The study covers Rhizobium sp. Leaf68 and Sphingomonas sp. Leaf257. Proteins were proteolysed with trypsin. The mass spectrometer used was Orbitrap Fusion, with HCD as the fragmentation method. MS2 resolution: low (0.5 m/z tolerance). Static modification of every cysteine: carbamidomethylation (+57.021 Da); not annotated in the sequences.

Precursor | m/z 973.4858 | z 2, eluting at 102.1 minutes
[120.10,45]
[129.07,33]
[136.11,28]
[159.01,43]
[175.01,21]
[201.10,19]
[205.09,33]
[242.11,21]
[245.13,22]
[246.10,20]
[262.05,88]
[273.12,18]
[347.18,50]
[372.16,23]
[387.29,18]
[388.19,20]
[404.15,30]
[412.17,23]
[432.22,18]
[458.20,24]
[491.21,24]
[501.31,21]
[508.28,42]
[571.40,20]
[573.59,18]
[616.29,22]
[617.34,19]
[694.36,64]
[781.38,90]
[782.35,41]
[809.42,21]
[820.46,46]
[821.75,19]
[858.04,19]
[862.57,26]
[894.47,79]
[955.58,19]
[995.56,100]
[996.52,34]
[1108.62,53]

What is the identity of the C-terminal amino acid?
Arginine, i.e. R.

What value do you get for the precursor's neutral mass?
Result 1944.957 Da; calc: (m/z − 1.00728) × 2.

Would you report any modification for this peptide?
No, none to report.

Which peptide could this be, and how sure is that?
GFGLGSDGFLTLSGEYVAR, probability 99%

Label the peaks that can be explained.
y9 995.56
y7 781.38
b3 262.05
y8 894.47
y6 694.36
y10 1108.62
a4 347.18
b9-H2O 820.46
immonium F 120.10
y4 508.28
y7 13C 782.35
y9 13C 996.52
b2 205.09
a5 404.15
immonium Y 136.11
y17-H2O^2 862.57
a6 or y4-NH3 491.21
b3-NH3 245.13
b7-H2O 616.29
y1 175.01
b6-H2O 501.31
b5 432.22

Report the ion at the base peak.
For m/z 995.56, the assignment is y9: the last 9 residues (TLSGEYVAR), charge 1+.

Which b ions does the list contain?
b2, b3 and b5.

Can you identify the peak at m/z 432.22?
The peak at m/z 432.22 is assigned to b5, which represents the first 5 residues (GFGLG), charge 1+.